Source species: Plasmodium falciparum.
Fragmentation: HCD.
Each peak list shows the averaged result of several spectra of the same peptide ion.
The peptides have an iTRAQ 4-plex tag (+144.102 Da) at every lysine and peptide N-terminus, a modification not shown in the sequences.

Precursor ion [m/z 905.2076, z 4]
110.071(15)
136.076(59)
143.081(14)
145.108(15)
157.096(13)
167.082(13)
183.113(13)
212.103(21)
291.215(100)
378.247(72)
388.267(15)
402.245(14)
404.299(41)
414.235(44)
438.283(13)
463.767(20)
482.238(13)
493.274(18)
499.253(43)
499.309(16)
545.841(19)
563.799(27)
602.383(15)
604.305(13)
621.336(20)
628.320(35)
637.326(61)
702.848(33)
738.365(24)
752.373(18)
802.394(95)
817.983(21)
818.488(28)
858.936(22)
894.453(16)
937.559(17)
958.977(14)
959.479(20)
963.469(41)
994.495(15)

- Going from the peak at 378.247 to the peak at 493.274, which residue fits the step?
  With a residue mass of 115.027, aspartate (D) matches the gap of 115.027.

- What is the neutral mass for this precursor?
  Neutral mass: 3616.801 Da; formula: (m/z − 1.00728) × 4.

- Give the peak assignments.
  110.071 = imm H | 145.108 = whole tag | 212.103 = int(NP) | 291.215 = y1 | 378.247 = y2 | 414.235 = b5(2+) | 463.767 = b6(2+) | 482.238 = y7(2+) | 493.274 = y3 | 563.799 = b8-H2O(2+) | 604.305 = y4-NH3 | 621.336 = y4 | 628.320 = b9-H2O(2+) | 637.326 = b9(2+) | 702.848 = b10(2+) | 738.365 = b11(2+) | 752.373 = y5 | 802.394 = b12(2+) | 858.936 = b13(2+) | 894.453 = b14(2+) | 958.977 = b15(2+) | 959.479 = b15(2+) isotope | 963.469 = y7 | 994.495 = b16(2+)

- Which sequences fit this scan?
  KHSADVMSEMAQIAEALLQAGANPNMQDSK 0.99

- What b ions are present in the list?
  b5, b6, b9, b10, b11, b12, b13, b14, b15 and b16.